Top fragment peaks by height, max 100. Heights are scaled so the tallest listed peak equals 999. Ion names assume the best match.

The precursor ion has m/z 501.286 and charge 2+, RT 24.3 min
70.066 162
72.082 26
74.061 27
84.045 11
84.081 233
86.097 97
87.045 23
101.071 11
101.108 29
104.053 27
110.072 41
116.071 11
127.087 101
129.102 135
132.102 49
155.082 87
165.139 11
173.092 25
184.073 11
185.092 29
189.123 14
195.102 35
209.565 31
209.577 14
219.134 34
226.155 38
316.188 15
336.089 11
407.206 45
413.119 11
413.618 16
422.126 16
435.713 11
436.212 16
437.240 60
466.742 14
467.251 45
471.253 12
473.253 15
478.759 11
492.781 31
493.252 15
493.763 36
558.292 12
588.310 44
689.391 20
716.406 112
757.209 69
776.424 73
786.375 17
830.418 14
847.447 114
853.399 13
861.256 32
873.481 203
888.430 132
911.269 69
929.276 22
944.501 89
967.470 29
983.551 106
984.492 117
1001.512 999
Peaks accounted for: 132.102 = y1; 219.134 = y2; 316.188 = y3; 689.391 = y7; 776.424 = y8; 873.481 = y9; 437.240 = y9++; 226.155 = b2; 471.253 = b5; 558.292 = b6; 101.108 = a1; 492.781 = precursor-NH3++; 70.066 = imm(P); 84.081 = imm(K-NH3); 86.097 = imm(L/I)
Best candidate: KPSASSKPSL (confidence 99%)
Modified residues: none; Elemental formula: C43H76N12O15; Calculated mass: 1000.5553 Da; Matched intensity: 27%; Cleavages seen: 8 of 9; Protein: Zinc finger protein 281 (ZNF281, Q9Y2X9); Protein positions: 236-245; Taxon: Homo sapiens; Neutral mass: 1000.557 Da

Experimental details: Sampled organism(s): Homo sapiens. Experimental condition: material: lung tumor tissue; clinical group: non-small cell lung carcinoma; extract: MHC class I immunoprecipitation (W6/32), eluted peptides. The peptides were not produced by a protease digestion step. Spectra were acquired on orbitrap.